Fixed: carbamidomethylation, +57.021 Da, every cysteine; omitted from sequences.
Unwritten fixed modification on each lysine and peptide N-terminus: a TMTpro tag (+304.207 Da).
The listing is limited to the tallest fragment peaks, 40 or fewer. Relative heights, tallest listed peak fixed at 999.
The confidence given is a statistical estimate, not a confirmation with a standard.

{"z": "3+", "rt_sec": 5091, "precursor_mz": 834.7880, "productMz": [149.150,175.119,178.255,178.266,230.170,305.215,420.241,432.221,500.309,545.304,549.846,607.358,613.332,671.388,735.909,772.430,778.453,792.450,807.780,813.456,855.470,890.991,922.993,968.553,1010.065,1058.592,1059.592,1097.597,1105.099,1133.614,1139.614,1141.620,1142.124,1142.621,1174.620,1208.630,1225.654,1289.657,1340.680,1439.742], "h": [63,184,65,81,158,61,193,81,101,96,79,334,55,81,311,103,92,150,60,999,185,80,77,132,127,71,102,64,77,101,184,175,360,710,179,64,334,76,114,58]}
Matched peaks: 175.12 = y1 | 305.22 = tag ion | 420.24 = b1 | 432.22 = y3 | 500.31 = b3(2+) | 545.30 = y4 | 549.85 = b4(2+) | 607.36 = b5(2+) | 671.39 = b6(2+) | 735.91 = b7(2+) | 772.43 = y6 | 792.45 = b8(2+) | 813.46 = precursor-64(3+) | 855.47 = y7-64 | 922.99 = b10(2+) | 968.55 = y8-64 | 1097.60 = y9-64 | 1225.65 = y10-64 | 1289.66 = y10 | 1340.68 = y11-64 | 1439.74 = y12-64
Possible sequences: {"DFKVDQEIM(ox)NIIQER": "99%"}
Modified residues: oxidation on M9 | Monoisotopic mass: 2501.3445 Da | Precursor mass error: -0.9 ppm | Share of listed intensity explained: 58% | Cleavages seen: 12 of 14 | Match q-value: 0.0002 | From protein: NADH dehydrogenase [ubiquinone] 1 beta subcomplex subunit 10 (Ndufb10, Q9DCS9) | Measured neutral mass: 2501.342 Da

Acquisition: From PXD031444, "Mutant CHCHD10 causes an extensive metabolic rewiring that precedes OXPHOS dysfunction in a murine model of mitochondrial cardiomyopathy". The sample is from Mus musculus. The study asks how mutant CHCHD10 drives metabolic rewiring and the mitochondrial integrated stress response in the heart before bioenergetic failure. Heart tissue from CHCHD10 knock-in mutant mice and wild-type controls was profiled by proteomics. Sample conditions: material: heart. Proteins were cut into peptides with trypsin. Mass spectrometer: Orbitrap Fusion Lumos. Fragmentation method: HCD.